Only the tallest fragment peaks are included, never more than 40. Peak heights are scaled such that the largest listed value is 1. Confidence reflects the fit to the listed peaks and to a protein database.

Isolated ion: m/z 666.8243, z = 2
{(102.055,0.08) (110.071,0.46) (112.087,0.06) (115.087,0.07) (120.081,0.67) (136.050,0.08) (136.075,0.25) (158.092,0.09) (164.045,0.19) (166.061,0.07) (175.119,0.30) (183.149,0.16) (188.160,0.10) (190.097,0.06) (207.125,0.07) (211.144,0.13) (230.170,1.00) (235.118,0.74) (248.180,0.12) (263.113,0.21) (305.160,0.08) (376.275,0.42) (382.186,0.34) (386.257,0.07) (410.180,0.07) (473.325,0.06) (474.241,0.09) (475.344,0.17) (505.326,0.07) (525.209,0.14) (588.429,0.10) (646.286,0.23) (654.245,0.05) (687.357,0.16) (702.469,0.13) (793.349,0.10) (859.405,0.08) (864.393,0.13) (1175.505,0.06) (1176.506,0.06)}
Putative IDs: {"[+229.1629]-EN[+0.9840]GDFAFFR": 0.98}
Molecular formula: C59[13C]4H86N13[15N]O18
Mass error: -0.6 ppm
Intensity explained: 41%
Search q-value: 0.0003
Taxon: Felis catus
Precursor neutral mass: 1331.634 Da
Annotated peaks:
230.17 tag ion
120.08 immonium F
175.12 y_1
646.29 b_4
687.36 y_5
864.39 b_6
793.35 b_5
158.09 y_1-NH3
474.24 b_2
305.16 y_2-NH3
859.41 y_7
102.06 immonium E
112.09 immonium R-NH3

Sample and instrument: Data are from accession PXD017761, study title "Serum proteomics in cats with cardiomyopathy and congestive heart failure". Species sampled: Felis catus. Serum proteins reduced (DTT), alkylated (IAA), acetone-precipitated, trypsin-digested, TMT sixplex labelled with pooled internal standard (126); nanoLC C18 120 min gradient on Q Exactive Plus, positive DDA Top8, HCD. Conditions of this sample: material: serum. The peptides come from proteins digested with trypsin.